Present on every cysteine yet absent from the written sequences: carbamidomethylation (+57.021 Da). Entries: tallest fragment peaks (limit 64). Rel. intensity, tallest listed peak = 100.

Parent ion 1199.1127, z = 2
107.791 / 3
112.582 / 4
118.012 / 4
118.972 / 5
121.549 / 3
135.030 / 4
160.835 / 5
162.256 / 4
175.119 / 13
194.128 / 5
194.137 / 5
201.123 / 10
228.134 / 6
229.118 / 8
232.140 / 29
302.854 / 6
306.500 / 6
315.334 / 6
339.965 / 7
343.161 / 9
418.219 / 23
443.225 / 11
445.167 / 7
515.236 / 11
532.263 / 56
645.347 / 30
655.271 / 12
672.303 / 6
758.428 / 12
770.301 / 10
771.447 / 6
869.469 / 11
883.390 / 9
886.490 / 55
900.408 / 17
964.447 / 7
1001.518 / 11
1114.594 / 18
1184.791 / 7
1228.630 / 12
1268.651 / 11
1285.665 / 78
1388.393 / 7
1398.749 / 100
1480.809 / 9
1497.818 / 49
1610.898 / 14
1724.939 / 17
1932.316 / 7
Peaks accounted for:
m/z 175.119: y1
m/z 201.123: a2
m/z 228.134: internal-LN
m/z 229.118: b2
m/z 232.140: y2
m/z 343.161: b3
m/z 418.219: y3
m/z 515.236: y4-NH3
m/z 532.263: y4
m/z 645.347: y5
m/z 655.271: b7-H2O
m/z 758.428: y6
m/z 770.301: b8-NH3
m/z 869.469: y7-NH3
m/z 886.490: y7
m/z 900.408: b9
m/z 1001.518: y8
m/z 1114.594: y9
m/z 1285.665: y11
m/z 1398.749: y12
m/z 1497.818: y13
m/z 1610.898: y14
m/z 1724.939: y15
Ranking:
  DLNDGGTNLVLGNLDQLINWGR, 0.99
Modified residues: none
Molecular formula: C103H165N31O35
Precursor error: +1.0 ppm
Explained intensity: 78%
Bond coverage: 16 of 21
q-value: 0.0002
Source protein: NADH-quinone oxidoreductase subunit B (nuoB, A0A0H5BMP9)
Species: Prevotella intermedia
Measured neutral mass: 2396.211 Da
Specificity: one end was not made by the enzyme
Stretches of unproven order: D1-L2, D4-T7, G12-N13

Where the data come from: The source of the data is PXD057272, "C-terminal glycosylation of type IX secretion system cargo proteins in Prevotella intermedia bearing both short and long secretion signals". In terms of species, the sample is from Prevotella intermedia ATCC 25611 = DSM 20706. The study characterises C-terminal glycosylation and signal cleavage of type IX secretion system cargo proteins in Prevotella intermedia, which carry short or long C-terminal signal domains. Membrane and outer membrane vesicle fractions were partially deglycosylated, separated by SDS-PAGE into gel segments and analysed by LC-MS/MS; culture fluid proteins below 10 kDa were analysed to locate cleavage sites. Recorded for this sample: strain: ATCC 25611; medium: brain-heart infusion and tryptic soy broth with hemin, vitamin K and cysteine; time: 24 h growth. enzyme=trypsin. What were the spectra measured on? Orbitrap Fusion Lumos.